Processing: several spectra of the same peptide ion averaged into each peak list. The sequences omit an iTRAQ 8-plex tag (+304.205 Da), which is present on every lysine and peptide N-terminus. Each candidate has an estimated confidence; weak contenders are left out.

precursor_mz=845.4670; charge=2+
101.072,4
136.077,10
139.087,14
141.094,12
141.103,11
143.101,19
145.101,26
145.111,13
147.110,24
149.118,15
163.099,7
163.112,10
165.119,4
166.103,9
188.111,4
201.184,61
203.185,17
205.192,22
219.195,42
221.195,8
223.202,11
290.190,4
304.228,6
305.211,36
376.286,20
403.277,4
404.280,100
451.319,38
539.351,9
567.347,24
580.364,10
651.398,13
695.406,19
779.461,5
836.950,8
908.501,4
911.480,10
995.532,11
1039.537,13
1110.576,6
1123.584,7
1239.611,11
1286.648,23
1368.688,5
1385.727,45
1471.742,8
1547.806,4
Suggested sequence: VYQSEQAEK
Chance of being right: 0.99
Mods: only the fixed ones
Molecular formula: C60[13C]14H120N18[15N]2O24
Explained intensity: 48%
Bonds covered: 8 of 8
Source protein: Bifunctional protein GlmU (glmU, P0ACC7)
Species: Escherichia coli
Residues the ladder does not order: none
Ions assigned:
101.072,4 imm. Q
136.077,10 imm. Y
139.087,14 ?
141.094,12 ?
141.103,11 ?
143.101,19 ?
145.101,26 ?
145.111,13 ?
147.110,24 ?
149.118,15 ?
163.099,7 ?
163.112,10 ?
165.119,4 ?
166.103,9 ?
188.111,4 ?
201.184,61 ?
203.185,17 ?
205.192,22 ?
219.195,42 ?
221.195,8 ?
223.202,11 ?
290.190,4 ?
304.228,6 ?
305.211,36 intact tag
376.286,20 a1
403.277,4 ?
404.280,100 b1
451.319,38 y1
539.351,9 a2
567.347,24 b2
580.364,10 y2
651.398,13 y3
695.406,19 b3
779.461,5 y4
836.950,8 parent-NH3^2
908.501,4 y5
911.480,10 b5
995.532,11 y6
1039.537,13 b6
1110.576,6 b7
1123.584,7 y7
1239.611,11 b8
1286.648,23 y8
1368.688,5 ?
1385.727,45 ?
1471.742,8 ?
1547.806,4 ?

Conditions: Sample organism: Escherichia coli. How were the ions fragmented? By HCD.